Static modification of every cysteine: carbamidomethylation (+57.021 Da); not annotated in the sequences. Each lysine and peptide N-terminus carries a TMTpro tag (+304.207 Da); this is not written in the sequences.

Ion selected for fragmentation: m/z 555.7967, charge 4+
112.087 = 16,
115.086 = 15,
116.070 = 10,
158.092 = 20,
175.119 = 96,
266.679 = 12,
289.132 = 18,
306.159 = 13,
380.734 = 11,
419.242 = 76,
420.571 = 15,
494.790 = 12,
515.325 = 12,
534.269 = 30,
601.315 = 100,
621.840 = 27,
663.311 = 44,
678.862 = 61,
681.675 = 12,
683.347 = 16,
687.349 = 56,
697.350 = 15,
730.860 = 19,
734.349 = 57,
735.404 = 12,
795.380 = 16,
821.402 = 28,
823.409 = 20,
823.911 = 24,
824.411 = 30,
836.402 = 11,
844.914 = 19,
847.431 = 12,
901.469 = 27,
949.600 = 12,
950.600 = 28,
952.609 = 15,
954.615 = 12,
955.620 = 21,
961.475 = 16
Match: ARVEVERDNLAEDIMR
Assignment confidence: 0.99
Next best: none
Modified residues: only the fixed ones | Chemical formula: C86[13C]7H159N27[15N]2O31S | Monoisotopic mass: 2219.1653 Da | Mass error: -3.4 ppm | Matched intensity: 71% | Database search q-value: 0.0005 | From protein: Vimentin (VIM, P08670) | Residues: 169-184 | Residues the ladder does not order: A1-R2, V5-E6, R7-D8
Labelled peaks:
112.087 → imm(R-NH3)
158.092 → y1-NH3
175.119 → y1
266.679 → b2++
289.132 → y2-NH3
306.159 → y2
380.734 → b4++
419.242 → y3
420.571 → b8+++
494.790 → b6++
515.325 → b2-NH3
534.269 → y4
601.315 → b13+++
621.840 → b8-NH3++
663.311 → y5
678.862 → b9-NH3++
730.860 → y12++
734.349 → y6
735.404 → b10-NH3++
795.380 → y13++
836.402 → y14-NH3++
844.914 → y14++
847.431 → y7
901.469 → b13++
961.475 → y8

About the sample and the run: Sample species: Homo sapiens. Proteolytic enzyme: trypsin. Setup: Orbitrap Exploris 480, HCD.